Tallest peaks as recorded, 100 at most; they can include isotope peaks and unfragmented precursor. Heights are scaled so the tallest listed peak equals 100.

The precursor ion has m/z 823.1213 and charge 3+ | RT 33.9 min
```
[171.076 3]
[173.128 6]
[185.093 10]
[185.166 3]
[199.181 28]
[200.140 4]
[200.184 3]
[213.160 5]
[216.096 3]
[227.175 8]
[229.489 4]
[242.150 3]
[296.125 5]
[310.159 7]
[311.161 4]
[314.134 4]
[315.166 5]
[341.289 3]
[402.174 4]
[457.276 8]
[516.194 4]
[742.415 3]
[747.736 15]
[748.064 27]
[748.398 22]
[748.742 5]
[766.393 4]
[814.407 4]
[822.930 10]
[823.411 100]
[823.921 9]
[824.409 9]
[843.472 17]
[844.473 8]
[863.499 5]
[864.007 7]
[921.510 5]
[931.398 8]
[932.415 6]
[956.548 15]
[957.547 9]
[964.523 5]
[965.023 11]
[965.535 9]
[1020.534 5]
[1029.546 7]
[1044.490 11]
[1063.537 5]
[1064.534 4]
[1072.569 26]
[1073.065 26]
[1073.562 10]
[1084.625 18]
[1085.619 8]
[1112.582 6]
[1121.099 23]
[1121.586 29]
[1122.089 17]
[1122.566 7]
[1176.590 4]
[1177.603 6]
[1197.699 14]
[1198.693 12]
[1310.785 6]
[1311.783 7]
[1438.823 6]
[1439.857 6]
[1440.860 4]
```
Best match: ILPSESDSSIQLLQITERPNVK [99%]
Monoisotopic mass: 2466.3330 Da
Precursor error: +3.7 ppm
Matched intensity: 53%
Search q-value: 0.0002
Residues the ladder does not order: S4-E5, S6-D7, S8-I10, E17-R18, P19-K22
Ions assigned:
m/z 457.276: y4
m/z 742.415: y6
m/z 843.472: y7
m/z 956.548: y8
m/z 1084.625: y9
m/z 1197.699: y10
m/z 1310.785: y11
m/z 1438.823: y12
m/z 863.499: y15(2+)
m/z 964.523: y17(2+)
m/z 1072.569: y19(2+)
m/z 1121.099: y20(2+)
m/z 747.736: y20(3+)
m/z 227.175: b2
m/z 1020.534: y18-NH3(2+)
m/z 1063.537: y19-H2O(2+)
m/z 1112.582: y20-NH3(2+)
m/z 199.181: a2
m/z 185.093: int. PS
m/z 242.150: int. IQ
m/z 296.125: int. PSE-H2O
m/z 314.134: int. PSE
m/z 516.194: int. PSESD
m/z 200.184: a2 isotope
m/z 748.064: y20(3+) isotope
m/z 748.398: y20(3+) 2nd isotope
m/z 844.473: y7 isotope
m/z 864.007: y15(2+) isotope
m/z 957.547: y8 isotope
m/z 1073.065: y19(2+) isotope
m/z 1073.562: y19(2+) 2nd isotope
m/z 1198.693: y10 isotope
m/z 1311.783: y11 isotope

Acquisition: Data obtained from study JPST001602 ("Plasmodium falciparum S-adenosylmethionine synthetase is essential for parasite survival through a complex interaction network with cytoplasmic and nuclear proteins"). Conditions of this sample: organism: Plasmodium falciparum; strain: NF54; extract: streptavidin pull-down of biotinylated proteins; method: nanoLC-MS/MS Orbitrap Exploris 480 DDA positive mode. Protease for the digest: trypsin. For these spectra the fragmentation method was HCD.